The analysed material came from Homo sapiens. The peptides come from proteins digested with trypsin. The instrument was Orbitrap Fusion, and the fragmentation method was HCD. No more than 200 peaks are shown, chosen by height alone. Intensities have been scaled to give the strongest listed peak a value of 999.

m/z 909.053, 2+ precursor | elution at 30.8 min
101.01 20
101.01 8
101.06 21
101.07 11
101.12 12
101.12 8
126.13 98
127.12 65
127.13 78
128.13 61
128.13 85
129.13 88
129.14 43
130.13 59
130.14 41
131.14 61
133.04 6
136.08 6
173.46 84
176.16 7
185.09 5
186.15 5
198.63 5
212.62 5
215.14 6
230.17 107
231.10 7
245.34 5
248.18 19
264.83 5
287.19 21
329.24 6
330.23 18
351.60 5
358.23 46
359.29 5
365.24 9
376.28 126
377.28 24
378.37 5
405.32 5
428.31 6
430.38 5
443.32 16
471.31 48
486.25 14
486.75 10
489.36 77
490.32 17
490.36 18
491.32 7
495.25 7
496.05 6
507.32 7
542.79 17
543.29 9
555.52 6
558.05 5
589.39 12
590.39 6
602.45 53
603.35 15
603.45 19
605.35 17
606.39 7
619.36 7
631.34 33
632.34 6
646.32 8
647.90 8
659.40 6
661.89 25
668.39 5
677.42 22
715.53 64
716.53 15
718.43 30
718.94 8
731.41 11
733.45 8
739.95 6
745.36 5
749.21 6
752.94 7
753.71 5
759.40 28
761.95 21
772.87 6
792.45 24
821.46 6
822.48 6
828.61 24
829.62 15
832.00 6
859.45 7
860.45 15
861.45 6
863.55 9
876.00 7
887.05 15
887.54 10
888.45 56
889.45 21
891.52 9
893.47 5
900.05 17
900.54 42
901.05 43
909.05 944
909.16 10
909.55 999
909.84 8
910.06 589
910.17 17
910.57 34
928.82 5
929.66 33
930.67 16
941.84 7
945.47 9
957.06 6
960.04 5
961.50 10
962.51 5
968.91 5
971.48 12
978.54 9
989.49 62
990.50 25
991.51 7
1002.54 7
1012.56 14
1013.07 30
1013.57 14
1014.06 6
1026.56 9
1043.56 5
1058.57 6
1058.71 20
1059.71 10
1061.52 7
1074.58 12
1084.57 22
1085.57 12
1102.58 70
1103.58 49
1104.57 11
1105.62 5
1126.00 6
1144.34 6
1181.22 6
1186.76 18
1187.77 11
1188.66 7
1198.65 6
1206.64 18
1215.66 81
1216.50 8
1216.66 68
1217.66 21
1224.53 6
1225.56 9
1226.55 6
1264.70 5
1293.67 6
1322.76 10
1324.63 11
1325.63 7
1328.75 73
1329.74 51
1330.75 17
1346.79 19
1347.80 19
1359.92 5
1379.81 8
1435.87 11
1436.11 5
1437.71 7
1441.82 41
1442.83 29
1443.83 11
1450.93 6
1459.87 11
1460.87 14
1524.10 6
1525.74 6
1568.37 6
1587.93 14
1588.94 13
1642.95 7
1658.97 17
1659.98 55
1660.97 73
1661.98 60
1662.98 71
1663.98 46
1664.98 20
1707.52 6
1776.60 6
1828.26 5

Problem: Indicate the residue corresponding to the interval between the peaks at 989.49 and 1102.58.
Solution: The gap is 113.09, which matches leucine or isoleucine (L/I), residue mass 113.08.

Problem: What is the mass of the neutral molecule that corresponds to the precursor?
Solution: Evaluating 2 × (m/z − 1.00728) gives 1816.091 Da.

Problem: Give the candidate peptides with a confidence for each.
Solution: {"[TMT6plex]-GALC[Carbamidomethyl]QETILIIK[TMT6plex]": "99%"}

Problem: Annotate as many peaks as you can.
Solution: parent 2+ isotope (909.55); parent 2+ (909.05); parent 2+ 2nd isotope (910.06); y1 (376.28); tag ion (230.17); tag reporter (126.13); tag reporter (129.13); tag reporter (128.13); b9 (1215.66); tag reporter (127.13); y2 (489.36); b10 (1328.75); b8 (1102.58); b9 isotope (1216.66); tag reporter (127.12); y4 (715.53); b7 (989.49); tag reporter (131.14); tag reporter (128.13); tag reporter (130.13); b6 (888.45); y3 (602.45); b10 isotope (1329.74); b8 isotope (1103.58); b3 (471.31); b2 (358.23); parent-NH3 2+ isotope (901.05); tag reporter (129.14); parent-NH3 2+ (900.54); b11 (1441.82); tag reporter (130.14); y6 (929.66); b4 (631.34); b5 (759.40); b7 isotope (990.50); y1 isotope (377.28); y5 (828.61); b8-H2O (1084.57); b9 2nd isotope (1217.66); b6 isotope (889.45); b1 (287.19); y7 (1058.71); y3 isotope (603.45); y9 (1346.79); y9 isotope (1347.80); a2 (330.23); y8 (1186.76); y2 isotope (490.36); b10 2nd isotope (1330.75); parent-H2O 2+ (900.05); y6 isotope (930.67); a3 (443.32); y4 isotope (716.53); a6 (860.45); y5 isotope (829.62); a4 (603.35); y10 isotope (1460.87); a8 (1074.58); b8-H2O isotope (1085.57); b7-H2O (971.48); a5 (731.41); y10 (1459.87); y7 isotope (1059.71); a7 (961.50); b7 2nd isotope (991.51); internal ET (231.10); internal TI (215.14); a6 isotope (861.45); immonium C(cam) (133.04); b4 isotope (632.34); a7 isotope (962.51)